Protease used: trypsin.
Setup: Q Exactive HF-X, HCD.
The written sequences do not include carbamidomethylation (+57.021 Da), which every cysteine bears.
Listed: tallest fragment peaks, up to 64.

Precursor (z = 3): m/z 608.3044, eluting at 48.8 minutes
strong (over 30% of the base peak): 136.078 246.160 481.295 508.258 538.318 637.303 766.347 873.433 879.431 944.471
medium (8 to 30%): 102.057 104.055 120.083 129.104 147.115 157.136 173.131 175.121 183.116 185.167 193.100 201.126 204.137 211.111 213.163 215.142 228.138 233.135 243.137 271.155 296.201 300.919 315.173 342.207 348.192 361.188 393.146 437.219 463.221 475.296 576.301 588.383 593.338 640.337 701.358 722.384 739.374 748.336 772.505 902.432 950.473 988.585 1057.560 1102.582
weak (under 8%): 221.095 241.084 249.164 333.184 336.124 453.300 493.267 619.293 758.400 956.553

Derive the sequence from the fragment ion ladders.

A neutral mass of 1821.891 Da follows from the precursor at m/z 608.3044 with charge 3+.

Starting from water plus a proton (19.018), the y series reads from the C-terminus:
y1 175.121: +156.103 = R
y2 246.160: +71.039 = A
y3 361.188: +115.028 = D
y4 508.258: +147.070 = F
y5 637.303: +129.045 = E
y6 766.347: +129.044 = E
y7 879.431: +113.084 = L/I
y8 950.473: +71.042 = A
From the last y ion to the intact peptide (MH+): 872.43 = an open gap

b series read N-terminus first; origin at a proton (1.007):
b2 271.155: +270.148 = possibly N + R
b4 481.295: +210.140 = possibly L/I + P
b5 538.318: +57.023 = G
b7 758.400: +220.082 = possibly G + Y
b8 873.433: +115.033 = D
b9 944.471: +71.038 = A
b10 1057.560: +113.089 = L/I

What the steps support is <270.148><210.140>G<220.082>DALEEFDAR; they leave the rest open. L = Leu or Ile.

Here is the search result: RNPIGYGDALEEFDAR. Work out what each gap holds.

270.148 Da is RN, whose residues add up to 270.144.
210.140 Da is PI, whose residues add up to 210.137.
220.082 Da is YG, whose residues add up to 220.085.
Whole peptide: calculated 1821.865 Da, measured 1821.891.

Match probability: 0.99
Marked peaks: 175.121 (y1), 246.160 (y2), 361.188 (y3), 508.258 (y4), 637.303 (y5), 766.347 (y6), 879.431 (y7), 950.473 (y8), 271.155 (b2), 481.295 (b4), 538.318 (b5), 758.400 (b7), 873.433 (b8), 437.219 (b8 2+), 944.471 (b9), 1057.560 (b10), 619.293 (y5-H2O), 748.336 (y6-H2O), 453.300 (a4), 193.100 (int. GY-CO), 215.142 (int. LE-CO), 221.095 (int. GY), 243.137 (int. LE), 336.124 (int. YGD), 393.146 (int. GYGD), 102.057 (imm(E)), 120.083 (imm(F)), 136.078 (imm(Y))
Further peaks fit a co-eluting peptide: LNSEALITNLK, charge 2, m/z 608.36; its peaks: 147.115 (y1), 228.138 (b2), 315.173 (b3), 475.296 (y4), 588.383 (y5), 772.505 (y7), 988.585 (y9)